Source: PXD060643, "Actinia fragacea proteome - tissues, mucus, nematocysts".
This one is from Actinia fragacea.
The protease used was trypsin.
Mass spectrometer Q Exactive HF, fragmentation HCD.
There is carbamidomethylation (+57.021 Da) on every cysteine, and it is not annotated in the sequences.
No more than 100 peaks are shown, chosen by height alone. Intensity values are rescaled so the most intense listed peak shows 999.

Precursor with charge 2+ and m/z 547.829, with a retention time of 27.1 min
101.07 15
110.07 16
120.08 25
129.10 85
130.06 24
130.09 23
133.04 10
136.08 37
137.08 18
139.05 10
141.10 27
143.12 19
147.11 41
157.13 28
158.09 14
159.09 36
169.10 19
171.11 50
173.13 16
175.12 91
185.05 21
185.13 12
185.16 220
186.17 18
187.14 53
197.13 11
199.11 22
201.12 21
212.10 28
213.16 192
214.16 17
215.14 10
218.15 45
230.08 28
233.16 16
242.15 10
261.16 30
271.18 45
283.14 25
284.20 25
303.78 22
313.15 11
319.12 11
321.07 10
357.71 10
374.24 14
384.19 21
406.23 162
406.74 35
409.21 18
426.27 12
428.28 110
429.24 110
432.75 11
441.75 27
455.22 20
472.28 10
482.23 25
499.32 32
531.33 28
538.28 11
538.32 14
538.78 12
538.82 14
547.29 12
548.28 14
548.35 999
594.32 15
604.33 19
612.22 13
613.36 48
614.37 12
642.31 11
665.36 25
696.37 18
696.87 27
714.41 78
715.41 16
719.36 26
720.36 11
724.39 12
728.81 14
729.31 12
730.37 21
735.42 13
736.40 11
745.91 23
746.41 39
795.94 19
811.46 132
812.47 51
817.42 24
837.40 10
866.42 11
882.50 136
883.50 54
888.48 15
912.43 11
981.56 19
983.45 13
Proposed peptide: IVAPTNAPIAK
ID confidence: 99%
Backbone bonds with an ion: 9 of 10
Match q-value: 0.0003
From protein: Beta-ureidopropionase (LOC116289666, A0A6P8HIQ9)
Residues: 96-106
Residues the ladder does not order: P8-I9
Ions assigned:
- y1-H2O, 129.10
- y1-NH3, 130.09
- internal-AP-CO, 141.10
- internal-VA-CO, 143.12
- y1, 147.11
- internal-IA-CO, 157.13
- internal-AP, 169.10
- internal-VA, 171.11
- internal-IA, 185.13
- a2, 185.16
- a2 iso1, 186.17
- internal-PT, 199.11
- y2-NH3, 201.12
- b2, 213.16
- b2 iso1, 214.16
- y2, 218.15
- internal-NAP, 283.14
- b3, 284.20
- internal-PTN, 313.15
- y7(2+), 357.71
- internal-APTN, 384.19
- y8(2+), 406.23
- y8(2+) iso1, 406.74
- y4, 428.28
- y9-H2O(2+), 432.75
- y9(2+), 441.75
- y5, 499.32
- precursor-H2O(2+), 538.82
- internal-PTNAPI, 594.32
- y6, 613.36
- y6 iso1, 614.37
- y7, 714.41
- y7 iso1, 715.41
- y8, 811.46
- y8 iso1, 812.47
- y9, 882.50
- y9 iso1, 883.50
- y10, 981.56